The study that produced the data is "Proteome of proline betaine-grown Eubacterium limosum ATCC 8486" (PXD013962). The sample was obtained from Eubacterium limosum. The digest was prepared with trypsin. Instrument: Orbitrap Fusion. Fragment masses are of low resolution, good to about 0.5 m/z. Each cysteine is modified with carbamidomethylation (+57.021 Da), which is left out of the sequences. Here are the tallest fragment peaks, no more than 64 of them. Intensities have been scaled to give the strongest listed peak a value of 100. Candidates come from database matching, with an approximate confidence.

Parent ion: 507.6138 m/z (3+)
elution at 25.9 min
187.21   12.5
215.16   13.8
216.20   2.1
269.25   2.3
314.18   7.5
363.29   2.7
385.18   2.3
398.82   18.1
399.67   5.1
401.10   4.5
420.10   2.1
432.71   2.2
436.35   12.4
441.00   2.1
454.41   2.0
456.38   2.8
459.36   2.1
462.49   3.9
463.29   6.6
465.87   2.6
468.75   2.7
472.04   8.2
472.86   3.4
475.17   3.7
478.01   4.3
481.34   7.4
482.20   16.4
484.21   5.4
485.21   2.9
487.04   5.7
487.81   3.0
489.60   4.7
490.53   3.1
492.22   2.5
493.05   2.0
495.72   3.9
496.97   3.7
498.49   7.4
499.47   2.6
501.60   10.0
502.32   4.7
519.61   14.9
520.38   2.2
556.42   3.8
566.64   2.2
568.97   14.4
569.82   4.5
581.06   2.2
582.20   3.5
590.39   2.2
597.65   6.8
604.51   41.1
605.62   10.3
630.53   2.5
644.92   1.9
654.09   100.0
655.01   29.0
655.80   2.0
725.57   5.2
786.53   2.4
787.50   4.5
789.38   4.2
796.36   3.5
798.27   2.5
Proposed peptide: TLVAVLKPYSNCR
Confidence: firm
Modifications: only the fixed ones
Elemental formula: C67H113N19O19S
Calculated mass: 1519.8181 Da
Share of listed intensity explained: 53%
Backbone bonds with an ion: 5 of 12
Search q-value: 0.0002
Protein: site-specific DNA-methyltransferase (adenine-specific) (B2M23_14865, A0AAC9QVF6)
Protein positions: 184-196
Protein's organism: Eubacterium limosum
Peak identities:
187.21   12.5 [a2]
215.16   13.8 [b2]
216.20   2.1 [?]
269.25   2.3 [?]
314.18   7.5 [b3]
363.29   2.7 [?]
385.18   2.3 [b4]
398.82   18.1 [y6^2+]
399.67   5.1 [?]
401.10   4.5 [?]
420.10   2.1 [?]
432.71   2.2 [?]
436.35   12.4 [y11^3+]
441.00   2.1 [?]
454.41   2.0 [?]
456.38   2.8 [?]
459.36   2.1 [?]
462.49   3.9 [?]
463.29   6.6 [?]
465.87   2.6 [?]
468.75   2.7 [?]
472.04   8.2 [?]
472.86   3.4 [?]
475.17   3.7 [?]
478.01   4.3 [?]
481.34   7.4 [?]
482.20   16.4 [?]
484.21   5.4 [?]
485.21   2.9 [?]
487.04   5.7 [?]
487.81   3.0 [?]
489.60   4.7 [?]
490.53   3.1 [?]
492.22   2.5 [?]
493.05   2.0 [?]
495.72   3.9 [?]
496.97   3.7 [?]
498.49   7.4 [?]
499.47   2.6 [?]
501.60   10.0 [precursor-H2O^3+]
502.32   4.7 [?]
519.61   14.9 [y8^2+]
520.38   2.2 [?]
556.42   3.8 [?]
566.64   2.2 [?]
568.97   14.4 [y9^2+]
569.82   4.5 [?]
581.06   2.2 [?]
582.20   3.5 [?]
590.39   2.2 [?]
597.65   6.8 [?]
604.51   41.1 [y10^2+]
605.62   10.3 [?]
630.53   2.5 [?]
644.92   1.9 [?]
654.09   100.0 [y11^2+]
655.01   29.0 [?]
655.80   2.0 [?]
725.57   5.2 [b7]
786.53   2.4 [?]
787.50   4.5 [?]
789.38   4.2 [?]
796.36   3.5 [y6]
798.27   2.5 [?]